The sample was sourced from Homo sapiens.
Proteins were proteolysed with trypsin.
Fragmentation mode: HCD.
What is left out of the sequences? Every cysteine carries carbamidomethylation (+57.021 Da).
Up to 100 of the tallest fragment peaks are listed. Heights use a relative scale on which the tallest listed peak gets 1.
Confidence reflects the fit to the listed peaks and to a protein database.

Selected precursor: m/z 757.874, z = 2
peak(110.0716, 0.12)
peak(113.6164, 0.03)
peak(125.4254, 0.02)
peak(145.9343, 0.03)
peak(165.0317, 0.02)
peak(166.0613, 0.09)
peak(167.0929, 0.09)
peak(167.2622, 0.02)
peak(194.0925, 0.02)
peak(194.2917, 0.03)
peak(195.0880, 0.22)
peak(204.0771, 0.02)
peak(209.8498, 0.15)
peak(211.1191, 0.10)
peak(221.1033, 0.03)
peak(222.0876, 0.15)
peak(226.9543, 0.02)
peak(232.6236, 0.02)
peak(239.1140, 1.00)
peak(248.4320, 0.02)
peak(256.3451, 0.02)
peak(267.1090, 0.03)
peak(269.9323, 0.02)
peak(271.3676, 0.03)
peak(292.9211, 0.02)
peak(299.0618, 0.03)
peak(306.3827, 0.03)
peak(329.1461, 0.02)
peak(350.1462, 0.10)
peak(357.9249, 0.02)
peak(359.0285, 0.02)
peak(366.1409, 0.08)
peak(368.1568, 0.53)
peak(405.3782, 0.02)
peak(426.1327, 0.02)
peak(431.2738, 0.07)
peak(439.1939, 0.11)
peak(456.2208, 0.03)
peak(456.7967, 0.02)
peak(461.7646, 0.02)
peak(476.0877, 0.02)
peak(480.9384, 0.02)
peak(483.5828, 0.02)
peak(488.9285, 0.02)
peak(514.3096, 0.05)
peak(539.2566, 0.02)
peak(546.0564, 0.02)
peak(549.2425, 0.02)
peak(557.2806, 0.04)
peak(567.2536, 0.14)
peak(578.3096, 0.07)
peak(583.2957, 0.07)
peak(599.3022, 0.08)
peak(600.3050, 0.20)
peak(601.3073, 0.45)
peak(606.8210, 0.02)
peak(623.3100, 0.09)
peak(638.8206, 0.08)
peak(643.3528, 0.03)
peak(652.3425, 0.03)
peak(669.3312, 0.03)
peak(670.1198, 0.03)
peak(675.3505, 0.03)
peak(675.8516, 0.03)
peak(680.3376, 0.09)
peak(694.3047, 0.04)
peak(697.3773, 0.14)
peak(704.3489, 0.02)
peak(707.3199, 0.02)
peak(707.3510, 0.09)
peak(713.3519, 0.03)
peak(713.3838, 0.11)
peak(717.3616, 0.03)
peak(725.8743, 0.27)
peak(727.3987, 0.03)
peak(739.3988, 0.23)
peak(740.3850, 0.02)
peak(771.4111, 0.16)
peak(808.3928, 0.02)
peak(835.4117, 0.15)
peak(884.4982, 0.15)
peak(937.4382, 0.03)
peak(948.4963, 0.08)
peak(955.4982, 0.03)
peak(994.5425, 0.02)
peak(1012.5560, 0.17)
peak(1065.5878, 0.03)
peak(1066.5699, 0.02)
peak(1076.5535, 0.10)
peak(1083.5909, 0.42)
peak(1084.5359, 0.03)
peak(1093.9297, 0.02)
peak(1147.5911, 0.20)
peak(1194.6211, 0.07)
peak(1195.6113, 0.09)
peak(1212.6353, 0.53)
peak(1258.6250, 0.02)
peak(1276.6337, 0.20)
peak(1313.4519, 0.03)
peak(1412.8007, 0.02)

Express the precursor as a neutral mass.
1513.733 Da [(m/z − 1.00728) × 2].

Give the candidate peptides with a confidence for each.
THEAQIQEM[+15.9949]RQK, 0.99

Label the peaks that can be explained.
imm(H)	110.0716
a2	211.1191
b2-H2O	221.1033
b2	239.1140
internal EAQ	329.1461
b3-H2O	350.1462
b3	368.1568
y3	431.2738
b4	439.1939
y4-CH4SO	514.3096
a5	539.2566
b5-H2O	549.2425
b5	567.2536
y4	578.3096
y10-CH4SO^2	606.8210
y10^2	638.8206
y5-CH4SO	643.3528
a6	652.3425
b6	680.3376
y5	707.3510
p-CH4SO^2	725.8743
y6-CH4SO	771.4111
b7	808.3928
y6	835.4117
y7-CH4SO	884.4982
b8	937.4382
y7	948.4963
y8-CH4SO	1012.5560
y8	1076.5535
y9-CH4SO	1083.5909
y9	1147.5911
y10-CH4SO	1212.6353
y10-H2O	1258.6250
y10	1276.6337

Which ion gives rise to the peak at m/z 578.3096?
The annotation at m/z 578.3096 is y4, which stands for the last 4 residues (MRQK), charge 1+.

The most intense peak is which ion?
The m/z 239.1140 peak is b2, meaning the first 2 residues (TH), charge 1+.

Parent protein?
Myosin-9 (MYH9, P35579), residues 1182 to 1193.